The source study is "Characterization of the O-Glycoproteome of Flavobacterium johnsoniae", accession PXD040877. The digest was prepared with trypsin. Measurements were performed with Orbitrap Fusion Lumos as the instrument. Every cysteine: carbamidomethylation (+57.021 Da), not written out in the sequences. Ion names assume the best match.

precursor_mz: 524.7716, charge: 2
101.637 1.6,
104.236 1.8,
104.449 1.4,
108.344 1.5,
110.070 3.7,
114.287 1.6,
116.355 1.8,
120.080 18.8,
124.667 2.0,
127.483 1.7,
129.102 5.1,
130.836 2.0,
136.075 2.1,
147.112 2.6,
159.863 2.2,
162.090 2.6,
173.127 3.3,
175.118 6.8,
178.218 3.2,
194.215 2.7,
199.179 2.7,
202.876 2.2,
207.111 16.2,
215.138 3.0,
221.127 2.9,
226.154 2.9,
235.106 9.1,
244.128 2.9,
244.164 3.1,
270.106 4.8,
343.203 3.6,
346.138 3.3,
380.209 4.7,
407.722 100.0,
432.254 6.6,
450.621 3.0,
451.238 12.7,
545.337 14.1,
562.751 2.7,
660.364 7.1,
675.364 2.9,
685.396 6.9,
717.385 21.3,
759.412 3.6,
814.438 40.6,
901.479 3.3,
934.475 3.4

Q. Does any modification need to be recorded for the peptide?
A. No, nothing to report.

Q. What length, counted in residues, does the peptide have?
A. Peptide length = 9 residues.

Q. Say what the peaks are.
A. 175.118 = y_1 +R, 432.254 = y_3 +KE, 545.337 = y_4 +L, 660.364 = y_5 +D, 717.385 = y_6 +G, 814.438 = y_7 +P, 407.722 = y_7^2+, 451.238 = y_8^2+ +S, 235.106 = b_2 +FS, 207.111 = a_2, 270.106 = internal PGD, 120.080 = Imm-F

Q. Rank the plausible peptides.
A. FSPGDLKER
Match probability: 99%

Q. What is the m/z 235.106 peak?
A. That's b_2 at m/z 235.106, in other words the first 2 residues (FS), charge 1+.

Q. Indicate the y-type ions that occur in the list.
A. y1, y3, y4, y5, y6, y7 and y8.